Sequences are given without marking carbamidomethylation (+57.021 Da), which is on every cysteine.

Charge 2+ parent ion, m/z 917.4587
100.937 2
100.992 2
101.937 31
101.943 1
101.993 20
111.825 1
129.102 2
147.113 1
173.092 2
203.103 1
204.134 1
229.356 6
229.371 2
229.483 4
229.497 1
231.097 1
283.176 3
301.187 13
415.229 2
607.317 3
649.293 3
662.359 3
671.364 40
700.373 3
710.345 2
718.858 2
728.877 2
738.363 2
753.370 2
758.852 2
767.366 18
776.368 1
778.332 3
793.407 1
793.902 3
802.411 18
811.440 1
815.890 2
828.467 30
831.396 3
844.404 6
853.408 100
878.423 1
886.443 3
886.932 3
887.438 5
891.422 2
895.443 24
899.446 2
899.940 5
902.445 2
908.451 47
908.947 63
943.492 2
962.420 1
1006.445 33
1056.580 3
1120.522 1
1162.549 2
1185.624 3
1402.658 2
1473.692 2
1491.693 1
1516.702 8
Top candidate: TEFDREIDRGSLNPGK (prob. 99%)
Calculated monoisotopic mass: 1832.9017 Da | Precursor error: +0.6 ppm | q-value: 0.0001 | Observed mass: 1832.903 Da | Residues whose order the peaks leave open: T1-E2, G10-L12
Assigned peaks:
* 147.11 = y1
* 204.13 = y2
* 301.19 = y3
* 415.23 = y4
* 828.47 = y8
* 943.49 = y9
* 1056.58 = y10
* 1185.62 = y11
* 671.36 = y12(2+)
* 728.88 = y13(2+)
* 802.41 = y14(2+)
* 231.10 = b2
* 649.29 = b5
* 778.33 = b6
* 891.42 = b7
* 1006.45 = b8
* 1162.55 = b9
* 710.35 = b12(2+)
* 767.37 = b13(2+)
* 815.89 = b14(2+)
* 844.40 = b15(2+)
* 129.10 = y1-H2O
* 283.18 = y3-H2O
* 811.44 = y8-NH3
* 662.36 = y12-H2O(2+)
* 793.41 = y14-H2O(2+)
* 793.90 = y14-NH3(2+)
* 1402.66 = b12-NH3
* 1516.70 = b13-NH3
* 758.85 = b13-NH3(2+)
* 203.10 = a2
* 908.45 = prec-H2O(2+)
* 908.95 = prec-NH3(2+)

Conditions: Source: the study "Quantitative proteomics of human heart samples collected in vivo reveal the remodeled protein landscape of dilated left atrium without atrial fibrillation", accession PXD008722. The sample was prepared from Homo sapiens. The sample: material: right atrium biopsy; clinical group: mitral valve regurgitation; fraction: 10. Peptides were produced with trypsin as the protease. Mass spectrometer Q Exactive, fragmentation HCD.